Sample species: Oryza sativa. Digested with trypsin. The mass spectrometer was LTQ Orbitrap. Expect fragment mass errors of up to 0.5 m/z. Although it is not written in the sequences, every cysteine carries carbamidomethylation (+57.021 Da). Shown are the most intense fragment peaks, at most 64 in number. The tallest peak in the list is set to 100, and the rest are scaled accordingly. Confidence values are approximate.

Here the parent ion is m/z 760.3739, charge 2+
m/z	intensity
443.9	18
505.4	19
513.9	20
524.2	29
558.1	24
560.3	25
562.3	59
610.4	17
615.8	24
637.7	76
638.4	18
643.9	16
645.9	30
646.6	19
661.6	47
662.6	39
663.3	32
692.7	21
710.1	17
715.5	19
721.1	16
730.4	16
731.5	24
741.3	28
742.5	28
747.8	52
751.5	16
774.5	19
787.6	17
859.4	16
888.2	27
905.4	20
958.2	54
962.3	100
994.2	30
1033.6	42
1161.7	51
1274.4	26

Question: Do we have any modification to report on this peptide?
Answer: Nope.

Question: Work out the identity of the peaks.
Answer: 505.4 y4 | 562.3 y5 | 774.5 y7 | 905.4 y8 | 962.3 y9 | 1033.6 y10 | 1161.7 y11 | 1274.4 y12 | 637.7 y12^2 | 558.1 b5 | 859.4 b8 | 751.5 parent-18^2

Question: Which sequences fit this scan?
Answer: NMLQAGMIVGGWDK, confident

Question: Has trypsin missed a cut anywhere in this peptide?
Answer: None were missed.

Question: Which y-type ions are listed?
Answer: y4, y5, y7, y8, y9, y10, y11 and y12.

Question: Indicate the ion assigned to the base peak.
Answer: The peak at m/z 962.3 is assigned to y9, which represents the last 9 residues (GMIVGGWDK), charge 1+.

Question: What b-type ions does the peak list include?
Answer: b5 and b8.